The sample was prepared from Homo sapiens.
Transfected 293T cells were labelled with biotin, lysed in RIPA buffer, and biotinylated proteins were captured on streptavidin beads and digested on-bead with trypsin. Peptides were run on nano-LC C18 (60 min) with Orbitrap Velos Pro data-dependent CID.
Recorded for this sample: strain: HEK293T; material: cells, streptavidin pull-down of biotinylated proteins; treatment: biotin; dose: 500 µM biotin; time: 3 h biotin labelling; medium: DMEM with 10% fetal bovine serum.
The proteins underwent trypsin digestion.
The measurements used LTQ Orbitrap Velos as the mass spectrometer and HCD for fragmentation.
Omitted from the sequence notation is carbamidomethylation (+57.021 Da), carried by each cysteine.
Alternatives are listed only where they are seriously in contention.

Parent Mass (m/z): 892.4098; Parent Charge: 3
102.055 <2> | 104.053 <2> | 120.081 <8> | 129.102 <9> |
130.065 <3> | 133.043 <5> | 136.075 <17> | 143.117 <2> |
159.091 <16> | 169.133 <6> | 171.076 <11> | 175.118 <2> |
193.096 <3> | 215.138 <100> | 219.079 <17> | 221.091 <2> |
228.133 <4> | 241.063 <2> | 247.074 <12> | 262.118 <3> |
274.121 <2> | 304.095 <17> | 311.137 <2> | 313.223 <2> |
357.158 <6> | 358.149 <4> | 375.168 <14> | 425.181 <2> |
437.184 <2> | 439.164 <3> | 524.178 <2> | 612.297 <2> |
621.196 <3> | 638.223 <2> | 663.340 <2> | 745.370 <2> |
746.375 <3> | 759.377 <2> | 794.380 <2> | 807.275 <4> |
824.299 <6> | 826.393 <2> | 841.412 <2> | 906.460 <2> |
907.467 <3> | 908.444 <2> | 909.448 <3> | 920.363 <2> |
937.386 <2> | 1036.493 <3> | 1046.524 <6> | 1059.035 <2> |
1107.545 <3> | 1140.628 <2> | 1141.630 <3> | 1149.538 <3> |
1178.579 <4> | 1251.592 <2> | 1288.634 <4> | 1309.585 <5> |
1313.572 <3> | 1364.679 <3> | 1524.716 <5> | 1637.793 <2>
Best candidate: DMGYGNWISKPQEEKNFYLCPV (0.90)
Mods: only the fixed ones | Formula: C121H175N29O36S2 | Error: -4.5 ppm | Explained intensity: 68% | Bonds covered: 8 of 21 | Observed mass: 2674.208 Da
Assigned peaks: 215.138 [y2], 375.168 [y3], 247.074 [b2], 304.095 [b3], 524.178 [b5], 638.223 [b6], 824.299 [b7], 937.386 [b8], 357.158 [y3-H2O], 621.196 [b6-NH3], 807.275 [b7-NH3], 920.363 [b8-NH3], 219.079 [a2], 193.096 [GY-CO internal], 221.091 [GY internal], 262.118 [NF internal], 274.121 [LC internal], 311.137 [FY internal], 358.149 [GNW internal], 425.181 [NFY internal], 437.184 [YLC internal], 612.297 [PQEEK internal], 102.055 [imm(E)], 104.053 [imm(M)], 120.081 [imm(F)], 133.043 [imm(C(cam))], 136.075 [imm(Y)], 159.091 [imm(W)]